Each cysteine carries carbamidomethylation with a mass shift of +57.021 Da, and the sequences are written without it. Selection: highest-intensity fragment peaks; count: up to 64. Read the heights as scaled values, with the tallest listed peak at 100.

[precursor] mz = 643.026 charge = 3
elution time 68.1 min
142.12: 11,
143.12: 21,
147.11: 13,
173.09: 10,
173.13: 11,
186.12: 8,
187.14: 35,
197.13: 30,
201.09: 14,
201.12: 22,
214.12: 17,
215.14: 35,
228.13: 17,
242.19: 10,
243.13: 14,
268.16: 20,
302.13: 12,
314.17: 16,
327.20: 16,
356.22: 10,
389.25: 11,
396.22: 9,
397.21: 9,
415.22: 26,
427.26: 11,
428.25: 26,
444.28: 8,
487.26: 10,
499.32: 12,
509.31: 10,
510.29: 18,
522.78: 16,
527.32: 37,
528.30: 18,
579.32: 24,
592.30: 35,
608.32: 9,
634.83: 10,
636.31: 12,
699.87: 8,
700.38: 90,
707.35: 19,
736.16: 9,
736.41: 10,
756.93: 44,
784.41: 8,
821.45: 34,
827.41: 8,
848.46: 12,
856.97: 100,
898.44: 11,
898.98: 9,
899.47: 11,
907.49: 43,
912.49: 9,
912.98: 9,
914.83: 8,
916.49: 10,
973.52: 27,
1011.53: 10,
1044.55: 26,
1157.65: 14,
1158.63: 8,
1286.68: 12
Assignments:
147.11	y(1) +K
389.25	y(3) +NK
916.49	y(8)
973.52	y(9) +G
487.26	y(9)^2
1044.55	y(10) +A
522.78	y(10)^2
1157.65	y(11) +L
579.32	y(11)^2
1286.68	y(12) +E
700.38	y(13)^2 +L
756.93	y(14)^2 +I
821.45	y(15)^2 +E
856.97	y(16)^2 +A
907.49	y(17)^2 +T
215.14	b(2) +LT
415.22	b(4) +AE
528.30	b(5) +I
899.47	y(8)-NH3
634.83	y(12)-H2O^2
848.46	y(16)-NH3^2
898.98	y(17)-NH3^2
197.13	b(2)-H2O
268.16	b(3)-H2O
397.21	b(4)-H2O
510.29	b(5)-H2O
187.14	a(2)
173.09	int. TA
201.09	int. AE
243.13	int. EI
302.13	int. TAE
314.17	int. AEI
356.22	int. EIL
427.26	int. AEIL
Best match: LTAEILELAGNAARDNKK [confident]
Modifications: none | Molecular formula: C82H143N25O28 | Calculated mass: 1926.0534 Da | Matched intensity: 66% | Neutral mass: 1926.056 Da | Stretches of unproven order: N11-D15, N16-K17

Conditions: The sample is from Homo sapiens. The study asks how much of the proteome change seen in cell-cycle-arrested human NB4 myeloid leukemia cells reflects arrest-specific stress rather than normal cell cycle regulation. Cells were arrested in G0/G1 by serum starvation, in S phase by hydroxyurea or in G2 by the CDK1 inhibitor RO-3306, in triplicate. Label-free proteomes were compared with each other and with an earlier elutriation dataset. Experimental condition: strain: NB4; material: cells; medium: RPMI-1640; method: label-free nanoLC-MS/MS, Q Exactive, Top10 HCD. Fragmentation = HCD.